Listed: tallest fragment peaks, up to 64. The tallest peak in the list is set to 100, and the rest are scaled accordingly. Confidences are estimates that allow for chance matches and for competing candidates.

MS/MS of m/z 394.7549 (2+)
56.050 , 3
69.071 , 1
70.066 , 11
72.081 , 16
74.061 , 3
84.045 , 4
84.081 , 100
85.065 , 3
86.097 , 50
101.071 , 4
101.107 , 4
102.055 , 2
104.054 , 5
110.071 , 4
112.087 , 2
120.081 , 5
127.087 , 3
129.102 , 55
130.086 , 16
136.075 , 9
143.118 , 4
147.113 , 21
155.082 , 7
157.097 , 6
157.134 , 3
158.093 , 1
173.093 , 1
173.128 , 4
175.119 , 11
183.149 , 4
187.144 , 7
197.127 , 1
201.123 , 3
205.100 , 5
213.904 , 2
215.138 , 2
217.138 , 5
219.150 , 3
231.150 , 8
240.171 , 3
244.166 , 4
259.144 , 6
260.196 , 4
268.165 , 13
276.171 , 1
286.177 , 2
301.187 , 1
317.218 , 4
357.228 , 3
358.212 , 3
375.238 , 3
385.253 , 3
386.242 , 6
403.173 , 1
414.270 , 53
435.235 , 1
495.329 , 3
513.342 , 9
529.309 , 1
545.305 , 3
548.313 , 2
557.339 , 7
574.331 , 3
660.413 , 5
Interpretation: KFVPGLK
Match confidence: very high
Modified residues: none
Calculated monoisotopic mass: 787.4956 Da
Error: -0.5 ppm
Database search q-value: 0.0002
Protein: Uncharacterized protein (DPMN_037518, A0A9D4RME7)
Protein positions: 263-269
Observed mass: 787.495 Da
Order taken from the database: none
Assignments: {"y1": 147.113, "y2": 260.196, "y3": 317.218, "y4": 414.270, "y5": 513.342, "y6": 660.413, "b2": 276.171, "b3": 375.238, "b5": 529.309, "y1-H2O": 129.102, "y1-NH3": 130.086, "b2-NH3": 259.144, "b3-H2O": 357.228, "b3-NH3": 358.212, "a1": 101.107, "precursor-NH3^2": 386.242, "internal PG-CO": 127.087, "internal PG": 155.082, "internal VP": 197.127, "internal PGL": 268.165, "imm P": 70.066, "imm V": 72.081, "imm K-NH3": 84.081, "imm L/I": 86.097, "imm F": 120.081}

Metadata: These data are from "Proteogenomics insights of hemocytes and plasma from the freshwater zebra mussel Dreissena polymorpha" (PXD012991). The analysed material came from Dreissena polymorpha. The proteins underwent trypsin digestion. The instrument used was Q Exactive.